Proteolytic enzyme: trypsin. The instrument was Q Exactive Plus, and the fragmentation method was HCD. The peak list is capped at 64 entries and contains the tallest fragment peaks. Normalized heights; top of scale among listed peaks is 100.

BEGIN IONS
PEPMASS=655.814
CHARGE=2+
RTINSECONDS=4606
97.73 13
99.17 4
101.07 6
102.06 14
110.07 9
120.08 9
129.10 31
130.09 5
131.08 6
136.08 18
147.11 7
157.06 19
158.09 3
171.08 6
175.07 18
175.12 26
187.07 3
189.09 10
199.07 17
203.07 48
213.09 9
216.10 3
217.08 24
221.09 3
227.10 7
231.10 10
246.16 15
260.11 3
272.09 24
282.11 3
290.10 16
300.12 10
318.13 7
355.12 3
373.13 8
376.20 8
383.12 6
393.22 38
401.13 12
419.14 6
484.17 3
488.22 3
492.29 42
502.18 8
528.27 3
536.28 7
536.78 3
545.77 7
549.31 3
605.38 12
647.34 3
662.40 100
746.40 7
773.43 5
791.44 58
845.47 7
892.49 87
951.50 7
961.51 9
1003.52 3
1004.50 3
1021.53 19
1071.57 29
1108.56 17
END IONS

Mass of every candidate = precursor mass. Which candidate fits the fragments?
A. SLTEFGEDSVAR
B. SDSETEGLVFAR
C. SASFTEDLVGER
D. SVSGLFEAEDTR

Option B, SDSETEGLVFAR. b and y ions that find a matching peak: 2 for A, 13 for B, 1 for C and 1 for D.

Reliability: 99%
Annotated peaks:
- Imm-E, 102.06
- Imm-F, 120.08
- y1-NH3, 158.09
- a2, 175.07
- y1, 175.12
- int. EG, 187.07
- int. SE-CO, 189.09
- int. SE-H2O, 199.07
- b2, 203.07
- int. ET-H2O, 213.09
- int. SE, 217.08
- int. ET, 231.10
- y2, 246.16
- b3-H2O, 272.09
- b3, 290.10
- int. SET-H2O, 300.12
- int. SET, 318.13
- y3-NH3, 376.20
- y3, 393.22
- b4-H2O, 401.13
- b4, 419.14
- y4, 492.29
- b5-H2O, 502.18
- y10-H2O^2, 545.77
- y5, 605.38
- y6, 662.40
- y7-H2O, 773.43
- y7, 791.44
- y8, 892.49
- y9-H2O, 1003.52
- y9-NH3, 1004.50
- y9, 1021.53
- y10, 1108.56